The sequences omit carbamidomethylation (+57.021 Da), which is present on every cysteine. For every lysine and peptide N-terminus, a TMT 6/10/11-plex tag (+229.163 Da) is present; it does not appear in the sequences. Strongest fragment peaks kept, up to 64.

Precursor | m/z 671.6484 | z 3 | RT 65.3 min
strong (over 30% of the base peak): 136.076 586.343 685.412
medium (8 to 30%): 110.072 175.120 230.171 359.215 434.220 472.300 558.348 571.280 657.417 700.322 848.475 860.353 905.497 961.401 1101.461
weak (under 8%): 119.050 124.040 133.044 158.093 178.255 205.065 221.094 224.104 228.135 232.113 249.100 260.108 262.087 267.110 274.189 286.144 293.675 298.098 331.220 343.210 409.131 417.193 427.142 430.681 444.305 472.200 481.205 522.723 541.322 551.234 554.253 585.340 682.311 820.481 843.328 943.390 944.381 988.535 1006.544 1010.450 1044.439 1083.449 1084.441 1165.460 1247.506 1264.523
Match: ELNVYGM(+15.99)TCEHCVR
Reliability: 99%
Theoretical neutral mass: 2011.9117 Da | Precursor mass error: +5.8 ppm | Explained intensity: 95% | Bond coverage: 13 of 13 | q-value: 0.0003 | Source protein: Copper-exporting P-type ATPase (Dhaf_3727, B8FRI3) | Location: 90-103 | Order not fixed by the main ion series: none
Peak annotations:
imm. H: 110.072
imm. C(cam): 133.044
imm. Y: 136.076
y1-NH3: 158.093
y1: 175.120
internal GM(+15.99): 205.065
internal YG: 221.094
internal LN: 228.135
tag ion: 230.171
internal CV-CO: 232.113
internal EH-H2O: 249.100
internal CV: 260.108
internal TC: 262.087
internal EH: 267.110
y2: 274.189
y4++: 286.144
internal HC: 298.098
a1: 331.220
b1: 359.215
internal CEH-H2O: 409.131
y3-NH3: 417.193
internal CEH: 427.142
y6++: 430.681
y3: 434.220
a2: 444.305
y7-H2O++: 472.200
b2: 472.300
y7++: 481.205
y4-NH3: 554.253
a3: 558.348
y4: 571.280
b3: 586.343
a4: 657.417
y5-H2O: 682.311
b4: 685.412
y5: 700.322
a5: 820.481
y6-NH3: 843.328
b5: 848.475
y6: 860.353
b6: 905.497
y7-H2O: 943.390
y7-NH3: 944.381
y7: 961.401
b7-CH4SO: 988.535
y8-CH4SO: 1044.439
y9-CH4SO: 1101.461
y9: 1165.460
y10-CH4SO: 1264.523

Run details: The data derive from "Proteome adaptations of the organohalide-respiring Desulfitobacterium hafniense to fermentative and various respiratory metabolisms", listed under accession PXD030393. Derived from Desulfitobacterium hafniense DCB-2. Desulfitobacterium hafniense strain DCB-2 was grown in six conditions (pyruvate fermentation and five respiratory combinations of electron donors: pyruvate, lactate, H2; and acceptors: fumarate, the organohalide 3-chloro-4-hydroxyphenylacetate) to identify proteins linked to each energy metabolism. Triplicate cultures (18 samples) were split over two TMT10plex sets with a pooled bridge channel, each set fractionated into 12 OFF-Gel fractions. Experimental condition: strain: DCB-2; material: cells; extract: OFF-Gel peptide fraction; fraction: 05. Proteins were cut into peptides with trypsin. Tandem mass spectra were obtained on Orbitrap Fusion Lumos by means of HCD fragmentation.